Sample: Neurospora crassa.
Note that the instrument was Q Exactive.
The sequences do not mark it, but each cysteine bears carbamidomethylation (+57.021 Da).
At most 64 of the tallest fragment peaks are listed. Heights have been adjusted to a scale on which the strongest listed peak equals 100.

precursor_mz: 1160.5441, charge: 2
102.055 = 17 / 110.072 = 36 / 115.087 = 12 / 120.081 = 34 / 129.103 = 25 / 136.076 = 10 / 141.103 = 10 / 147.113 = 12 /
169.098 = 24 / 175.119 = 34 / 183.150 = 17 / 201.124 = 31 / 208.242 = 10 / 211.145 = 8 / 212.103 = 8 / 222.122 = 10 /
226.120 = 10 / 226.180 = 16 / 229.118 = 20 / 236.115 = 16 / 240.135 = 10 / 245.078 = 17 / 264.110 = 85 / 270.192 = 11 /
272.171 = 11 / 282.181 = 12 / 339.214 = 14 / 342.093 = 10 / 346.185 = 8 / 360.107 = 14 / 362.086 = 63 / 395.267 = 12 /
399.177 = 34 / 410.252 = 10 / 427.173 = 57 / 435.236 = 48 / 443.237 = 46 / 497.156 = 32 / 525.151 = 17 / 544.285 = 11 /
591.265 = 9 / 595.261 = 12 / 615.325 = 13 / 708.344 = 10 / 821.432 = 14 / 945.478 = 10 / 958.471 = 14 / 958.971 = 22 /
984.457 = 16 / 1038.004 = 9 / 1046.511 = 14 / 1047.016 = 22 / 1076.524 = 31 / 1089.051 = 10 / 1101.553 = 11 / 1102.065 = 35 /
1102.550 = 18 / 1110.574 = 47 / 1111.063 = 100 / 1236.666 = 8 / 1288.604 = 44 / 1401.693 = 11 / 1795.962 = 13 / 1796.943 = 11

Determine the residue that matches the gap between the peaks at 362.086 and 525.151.
Spacing 163.065 -> tyrosine (Y), residue mass 163.063.

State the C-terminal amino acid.
Arginine, written R.

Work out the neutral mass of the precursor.
The neutral mass is 2319.074 Da, from (m/z − 1.00728) × 2.

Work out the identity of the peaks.
| m/z | ion |
|---|---|
| 110.072 | imm(H) |
| 136.076 | imm(Y) |
| 175.119 | y1 |
| 264.110 | b3-H3PO4 |
| 272.171 | y2 |
| 282.181 | PAL internal |
| 362.086 | b3 |
| 395.267 | PALL internal |
| 427.173 | b4-H3PO4 |
| 435.236 | y3 |
| 497.156 | a4 |
| 525.151 | b4 |
| 595.261 | b6-H3PO4 |
| 708.344 | b7-H3PO4 |
| 821.432 | b8-H3PO4 |
| 945.478 | y8 |
| 1076.524 | y9 |
| 1288.604 | y11 |
| 1401.693 | y12 |
| 1795.962 | y16 |
| 1796.943 | y16 M+1 |

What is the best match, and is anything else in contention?
S[+79.9663]GHYPALLIPDMPNLADYPR (0.99)